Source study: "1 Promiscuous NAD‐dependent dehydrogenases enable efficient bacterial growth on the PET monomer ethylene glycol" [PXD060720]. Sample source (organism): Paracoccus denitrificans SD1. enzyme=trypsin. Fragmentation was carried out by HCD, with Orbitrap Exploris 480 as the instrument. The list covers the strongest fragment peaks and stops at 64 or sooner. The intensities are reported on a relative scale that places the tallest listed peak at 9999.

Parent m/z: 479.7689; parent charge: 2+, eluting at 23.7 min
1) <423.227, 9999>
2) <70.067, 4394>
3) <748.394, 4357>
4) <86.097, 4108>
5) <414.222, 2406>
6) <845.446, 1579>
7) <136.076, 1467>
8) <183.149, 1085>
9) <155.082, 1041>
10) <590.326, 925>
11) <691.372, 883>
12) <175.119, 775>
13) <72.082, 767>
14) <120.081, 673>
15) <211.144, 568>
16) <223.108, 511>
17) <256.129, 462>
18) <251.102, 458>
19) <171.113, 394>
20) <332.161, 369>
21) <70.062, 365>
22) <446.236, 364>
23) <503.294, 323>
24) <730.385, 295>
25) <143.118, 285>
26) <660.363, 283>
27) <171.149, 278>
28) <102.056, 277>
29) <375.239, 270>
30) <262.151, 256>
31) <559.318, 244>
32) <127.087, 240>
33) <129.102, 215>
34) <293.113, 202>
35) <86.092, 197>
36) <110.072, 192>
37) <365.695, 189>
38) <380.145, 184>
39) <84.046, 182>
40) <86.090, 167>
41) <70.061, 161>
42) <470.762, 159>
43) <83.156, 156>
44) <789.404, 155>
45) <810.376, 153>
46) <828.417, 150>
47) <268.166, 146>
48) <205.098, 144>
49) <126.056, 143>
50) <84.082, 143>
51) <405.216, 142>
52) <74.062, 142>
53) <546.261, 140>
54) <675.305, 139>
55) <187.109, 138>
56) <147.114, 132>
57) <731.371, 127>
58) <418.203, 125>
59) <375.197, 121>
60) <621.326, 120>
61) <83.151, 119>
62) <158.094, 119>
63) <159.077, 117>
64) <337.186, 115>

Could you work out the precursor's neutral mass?
957.523 Da = 2 × (m/z − 1.00728).

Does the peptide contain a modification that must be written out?
No reportable modification.

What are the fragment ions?
y1 175.119
y2 262.151
y3 375.239
y4 503.294
y5 590.326
y6 691.372
y7 748.394
y8 845.446
y8^2 423.227
b2 211.144
b3 268.166
y1-17 158.094
y6-18^2 337.186
y7-18 730.385
y7-17 731.371
y7-18^2 365.695
y8-17 828.417
y8-18^2 414.222
a2 183.149
precursor-18^2 470.762
PG-28 internal 127.087
PG internal 155.082
GT internal 159.077
PGT internal 256.129
imm(P) 70.067
imm(Q-17) 84.046
imm(L/I) 86.097

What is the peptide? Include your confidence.
LPGTSQLSR
Certainty: 99%
Other contenders: none

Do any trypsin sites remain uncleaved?
No.

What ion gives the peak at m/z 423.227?
Peak at m/z 423.227, assigned y8^2: the last 8 residues (PGTSQLSR), charge 2+.